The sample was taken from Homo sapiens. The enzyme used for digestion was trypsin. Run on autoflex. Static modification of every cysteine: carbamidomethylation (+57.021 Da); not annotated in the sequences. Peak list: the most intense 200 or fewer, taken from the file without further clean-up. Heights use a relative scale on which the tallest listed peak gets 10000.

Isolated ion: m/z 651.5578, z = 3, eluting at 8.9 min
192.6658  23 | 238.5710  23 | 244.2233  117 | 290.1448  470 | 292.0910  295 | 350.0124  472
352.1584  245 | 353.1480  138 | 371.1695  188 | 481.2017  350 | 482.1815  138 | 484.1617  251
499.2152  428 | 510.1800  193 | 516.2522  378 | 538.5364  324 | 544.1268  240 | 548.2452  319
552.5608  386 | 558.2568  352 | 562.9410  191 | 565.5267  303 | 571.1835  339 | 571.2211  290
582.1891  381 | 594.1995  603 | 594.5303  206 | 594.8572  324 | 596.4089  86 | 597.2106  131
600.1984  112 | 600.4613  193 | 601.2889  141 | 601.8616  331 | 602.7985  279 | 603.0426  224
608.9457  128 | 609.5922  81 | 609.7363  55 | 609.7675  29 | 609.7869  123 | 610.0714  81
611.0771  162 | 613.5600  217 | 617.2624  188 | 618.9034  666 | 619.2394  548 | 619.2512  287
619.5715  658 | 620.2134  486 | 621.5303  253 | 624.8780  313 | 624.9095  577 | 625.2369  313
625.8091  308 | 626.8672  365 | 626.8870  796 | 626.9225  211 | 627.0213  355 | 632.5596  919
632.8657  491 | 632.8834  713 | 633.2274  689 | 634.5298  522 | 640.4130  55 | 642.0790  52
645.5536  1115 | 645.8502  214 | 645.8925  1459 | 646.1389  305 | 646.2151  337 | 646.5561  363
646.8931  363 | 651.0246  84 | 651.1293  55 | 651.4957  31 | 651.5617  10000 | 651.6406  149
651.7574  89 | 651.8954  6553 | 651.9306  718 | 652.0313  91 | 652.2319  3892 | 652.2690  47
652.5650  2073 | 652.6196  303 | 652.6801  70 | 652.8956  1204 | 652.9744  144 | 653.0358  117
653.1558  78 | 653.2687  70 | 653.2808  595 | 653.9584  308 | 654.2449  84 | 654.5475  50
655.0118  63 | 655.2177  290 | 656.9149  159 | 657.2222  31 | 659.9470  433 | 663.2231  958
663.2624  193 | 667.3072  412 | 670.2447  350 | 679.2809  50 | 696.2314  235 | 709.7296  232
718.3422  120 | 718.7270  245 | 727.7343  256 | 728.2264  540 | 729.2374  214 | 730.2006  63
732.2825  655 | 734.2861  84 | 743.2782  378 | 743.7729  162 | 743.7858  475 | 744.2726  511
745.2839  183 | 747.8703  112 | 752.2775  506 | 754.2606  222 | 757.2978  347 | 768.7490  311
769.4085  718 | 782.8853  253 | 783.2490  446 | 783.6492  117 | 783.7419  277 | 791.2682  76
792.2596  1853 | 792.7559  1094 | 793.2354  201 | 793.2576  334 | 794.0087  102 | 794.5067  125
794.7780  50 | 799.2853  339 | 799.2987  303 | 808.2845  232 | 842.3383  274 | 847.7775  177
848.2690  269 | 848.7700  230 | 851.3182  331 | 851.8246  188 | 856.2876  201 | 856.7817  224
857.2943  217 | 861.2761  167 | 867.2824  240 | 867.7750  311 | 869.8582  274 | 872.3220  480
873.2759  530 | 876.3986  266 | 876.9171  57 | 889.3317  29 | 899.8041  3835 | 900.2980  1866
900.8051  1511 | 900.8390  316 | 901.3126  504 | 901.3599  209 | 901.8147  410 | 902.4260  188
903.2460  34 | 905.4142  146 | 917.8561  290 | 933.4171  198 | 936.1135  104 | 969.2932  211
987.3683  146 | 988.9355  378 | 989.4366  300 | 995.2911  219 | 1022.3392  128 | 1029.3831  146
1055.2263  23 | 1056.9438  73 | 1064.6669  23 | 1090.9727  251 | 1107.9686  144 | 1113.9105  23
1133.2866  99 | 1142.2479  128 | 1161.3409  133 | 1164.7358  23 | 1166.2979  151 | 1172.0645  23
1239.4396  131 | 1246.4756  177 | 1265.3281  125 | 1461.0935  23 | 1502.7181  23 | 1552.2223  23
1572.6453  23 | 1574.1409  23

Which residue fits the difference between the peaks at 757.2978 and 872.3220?
Taking the difference yields 115.0242, in agreement with aspartate (D), residue mass 115.0269.

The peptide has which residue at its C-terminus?
The residue is arginine (R).

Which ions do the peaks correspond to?
| m/z | ion |
|---|---|
| 290.1448 | y2 |
| 663.2624 | y5 |
| 484.1617 | y7++ |
| 663.2231 | y10++ |
| 727.7343 | y11++ |
| 792.2596 | y12++ |
| 856.2876 | y13++ |
| 899.8041 | y14++ |
| 632.5596 | y15+++ |
| 499.2152 | b5 |
| 757.2978 | b7 |
| 872.3220 | b8 |
| 732.2825 | y6-H3PO4 |
| 718.7270 | y11-H2O++ |
| 743.2782 | y12-H3PO4++ |
| 783.2490 | y12-H2O++ |
| 847.7775 | y13-NH3++ |
| 352.1584 | b4-H2O |
| 353.1480 | b4-NH3 |
| 481.2017 | b5-H2O |
| 482.1815 | b5-NH3 |
| 654.2449 | b12-H3PO4++ |
| 618.9034 | p-H3PO4+++ |
| 645.5536 | p-H2O+++ |
| 645.8925 | p-NH3+++ |
| 651.5617 | p+++ |
| 619.2394 | p-H3PO4+++ isotope |
| 619.5715 | p-H3PO4+++ 2nd isotope |
| 651.8954 | p+++ isotope |
| 652.2319 | p+++ 2nd isotope |
| 652.5650 | p+++ 3rd isotope |
| 743.7729 | y12-H3PO4++ isotope |
| 743.7858 | y12-H3PO4++ isotope |
| 792.7559 | y12++ isotope |
| 793.2576 | y12++ 2nd isotope |
| 856.7817 | y13++ isotope |
| 900.2980 | y14++ isotope |
| 900.8051 | y14++ 2nd isotope |
| 901.3126 | y14++ 3rd isotope |

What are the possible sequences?
GPSQEEEDNHS[Phospho]DEEDR
ID confidence: near certain